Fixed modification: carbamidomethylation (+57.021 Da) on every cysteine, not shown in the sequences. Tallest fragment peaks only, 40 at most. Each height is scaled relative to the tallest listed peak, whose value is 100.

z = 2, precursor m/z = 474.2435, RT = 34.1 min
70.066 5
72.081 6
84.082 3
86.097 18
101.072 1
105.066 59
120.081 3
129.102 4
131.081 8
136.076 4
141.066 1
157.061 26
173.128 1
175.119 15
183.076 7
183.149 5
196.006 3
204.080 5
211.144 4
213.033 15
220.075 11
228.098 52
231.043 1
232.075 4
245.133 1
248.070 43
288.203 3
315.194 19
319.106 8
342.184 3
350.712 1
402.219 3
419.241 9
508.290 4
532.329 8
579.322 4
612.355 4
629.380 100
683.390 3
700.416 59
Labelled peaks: {"y1 +R": 175.119, "y2 +L": 288.203, "y3 +M": 419.241, "y4 +L": 532.329, "y5 +P": 629.380, "y5²⁺": 315.194, "y6 +A": 700.416, "y6²⁺": 350.712, "b2 +SC": 248.070, "b3 +A": 319.106, "y3-NH3": 402.219, "y5-NH3": 612.355, "y6-NH3": 683.390, "a2": 220.075, "int PL-CO": 183.149, "int CA-CO": 204.080, "int PL": 211.144, "int CA": 232.075, "int LM": 245.133, "int PLM": 342.184, "imm(P)": 70.066, "imm(L/I)": 86.097}
Proposed peptide: SCAPLMLR - 95%
Calculated mass: 946.4728 Da
Share of listed intensity explained: 62%
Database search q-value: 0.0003

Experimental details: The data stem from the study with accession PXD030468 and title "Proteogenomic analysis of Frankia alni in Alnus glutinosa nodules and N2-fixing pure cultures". Sample conditions: organism: Frankia alni; strain: ACN14a. The protease here was trypsin. Data were collected on Q Exactive HF.